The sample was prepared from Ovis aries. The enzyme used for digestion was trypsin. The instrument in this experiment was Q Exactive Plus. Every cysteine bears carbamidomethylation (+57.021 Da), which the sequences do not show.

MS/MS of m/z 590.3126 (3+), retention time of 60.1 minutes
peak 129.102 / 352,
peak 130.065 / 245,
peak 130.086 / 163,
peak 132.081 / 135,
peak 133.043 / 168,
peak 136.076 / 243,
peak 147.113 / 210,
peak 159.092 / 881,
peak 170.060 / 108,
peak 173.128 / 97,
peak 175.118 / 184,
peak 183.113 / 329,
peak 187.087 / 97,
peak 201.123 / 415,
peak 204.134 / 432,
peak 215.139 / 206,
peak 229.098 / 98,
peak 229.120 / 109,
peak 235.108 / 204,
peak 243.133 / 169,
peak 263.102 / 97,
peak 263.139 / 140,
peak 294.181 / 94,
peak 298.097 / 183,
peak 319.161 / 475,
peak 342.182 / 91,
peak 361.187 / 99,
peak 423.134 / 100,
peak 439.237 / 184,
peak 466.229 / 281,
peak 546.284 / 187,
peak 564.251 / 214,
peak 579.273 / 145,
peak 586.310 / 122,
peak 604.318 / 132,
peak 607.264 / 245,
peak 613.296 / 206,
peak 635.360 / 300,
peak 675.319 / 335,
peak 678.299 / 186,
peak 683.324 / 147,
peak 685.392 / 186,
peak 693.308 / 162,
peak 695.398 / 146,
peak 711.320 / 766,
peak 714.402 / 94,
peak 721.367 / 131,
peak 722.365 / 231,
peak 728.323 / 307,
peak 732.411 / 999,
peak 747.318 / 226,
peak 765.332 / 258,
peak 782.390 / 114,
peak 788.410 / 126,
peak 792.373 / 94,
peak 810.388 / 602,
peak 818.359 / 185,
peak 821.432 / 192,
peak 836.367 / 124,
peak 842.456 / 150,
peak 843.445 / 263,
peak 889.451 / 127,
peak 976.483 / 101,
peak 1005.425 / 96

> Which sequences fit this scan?
PHSQGGFVVQPPMLFK [0.99]

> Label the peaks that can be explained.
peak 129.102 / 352 y1-H2O,
peak 130.065 / 245 unassigned,
peak 130.086 / 163 y1-NH3,
peak 132.081 / 135 unassigned,
peak 133.043 / 168 unassigned,
peak 136.076 / 243 unassigned,
peak 147.113 / 210 y1,
peak 159.092 / 881 unassigned,
peak 170.060 / 108 unassigned,
peak 173.128 / 97 unassigned,
peak 175.118 / 184 unassigned,
peak 183.113 / 329 unassigned,
peak 187.087 / 97 unassigned,
peak 201.123 / 415 unassigned,
peak 204.134 / 432 y3^2,
peak 215.139 / 206 unassigned,
peak 229.098 / 98 unassigned,
peak 229.120 / 109 unassigned,
peak 235.108 / 204 unassigned,
peak 243.133 / 169 unassigned,
peak 263.102 / 97 unassigned,
peak 263.139 / 140 unassigned,
peak 294.181 / 94 y2,
peak 298.097 / 183 unassigned,
peak 319.161 / 475 unassigned,
peak 342.182 / 91 internal PML,
peak 361.187 / 99 internal GGFV,
peak 423.134 / 100 unassigned,
peak 439.237 / 184 internal PPML,
peak 466.229 / 281 unassigned,
peak 546.284 / 187 unassigned,
peak 564.251 / 214 b6,
peak 579.273 / 145 unassigned,
peak 586.310 / 122 unassigned,
peak 604.318 / 132 unassigned,
peak 607.264 / 245 unassigned,
peak 613.296 / 206 unassigned,
peak 635.360 / 300 y5,
peak 675.319 / 335 unassigned,
peak 678.299 / 186 unassigned,
peak 683.324 / 147 a7,
peak 685.392 / 186 unassigned,
peak 693.308 / 162 b7-H2O,
peak 695.398 / 146 unassigned,
peak 711.320 / 766 b7,
peak 714.402 / 94 unassigned,
peak 721.367 / 131 unassigned,
peak 722.365 / 231 unassigned,
peak 728.323 / 307 unassigned,
peak 732.411 / 999 y6,
peak 747.318 / 226 unassigned,
peak 765.332 / 258 unassigned,
peak 782.390 / 114 a8,
peak 788.410 / 126 unassigned,
peak 792.373 / 94 b8-H2O,
peak 810.388 / 602 b8,
peak 818.359 / 185 unassigned,
peak 821.432 / 192 unassigned,
peak 836.367 / 124 unassigned,
peak 842.456 / 150 unassigned,
peak 843.445 / 263 y7-NH3,
peak 889.451 / 127 unassigned,
peak 976.483 / 101 unassigned,
peak 1005.425 / 96 unassigned

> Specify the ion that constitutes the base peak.
At m/z 732.411: y6, corresponding to the last 6 residues (PPMLFK), charge 1+.